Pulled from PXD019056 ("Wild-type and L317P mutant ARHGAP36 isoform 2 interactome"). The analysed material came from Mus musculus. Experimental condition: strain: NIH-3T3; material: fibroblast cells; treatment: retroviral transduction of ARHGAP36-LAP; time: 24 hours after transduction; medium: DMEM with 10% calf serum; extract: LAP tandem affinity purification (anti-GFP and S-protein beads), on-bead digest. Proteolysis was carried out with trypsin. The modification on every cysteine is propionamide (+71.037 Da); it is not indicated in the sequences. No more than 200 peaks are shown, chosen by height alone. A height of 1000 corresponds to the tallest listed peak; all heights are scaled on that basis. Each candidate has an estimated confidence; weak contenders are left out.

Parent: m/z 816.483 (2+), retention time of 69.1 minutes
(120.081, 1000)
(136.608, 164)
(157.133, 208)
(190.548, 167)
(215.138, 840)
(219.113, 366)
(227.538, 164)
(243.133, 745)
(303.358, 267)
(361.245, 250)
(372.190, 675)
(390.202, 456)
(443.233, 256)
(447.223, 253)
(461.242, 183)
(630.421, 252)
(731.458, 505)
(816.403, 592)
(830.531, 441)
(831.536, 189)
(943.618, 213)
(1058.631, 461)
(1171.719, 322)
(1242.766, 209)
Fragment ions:
| m/z | ion |
|---|---|
| 361.245 | y3 |
| 630.421 | y6 |
| 731.458 | y7 |
| 830.531 | y8 |
| 943.618 | y9 |
| 1058.631 | y10 |
| 1171.719 | y11 |
| 1242.766 | y12 |
| 243.133 | b2 |
| 390.202 | b3 |
| 461.242 | b4 |
| 372.190 | b3-H2O |
| 443.233 | b4-H2O |
| 215.138 | a2 |
| 219.113 | internal FA |
| 447.223 | internal FALD |
| 120.081 | imm(F) |
| 831.536 | y8 13C |
ID: ELFALDLVTGVLTIK (confident)
Modified residues: none
Elemental formula: C77H130N16O22
Matched intensity: 83%
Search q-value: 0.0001
Protein: Protocadherin gamma-C3 (Pcdhgc3, Q91XX1)
Position in protein: 293-307
Protein's organism: Mus musculus
Measured neutral mass: 1630.951 Da
Residues the ladder does not order: E1-L2, G10-L12, T13-K15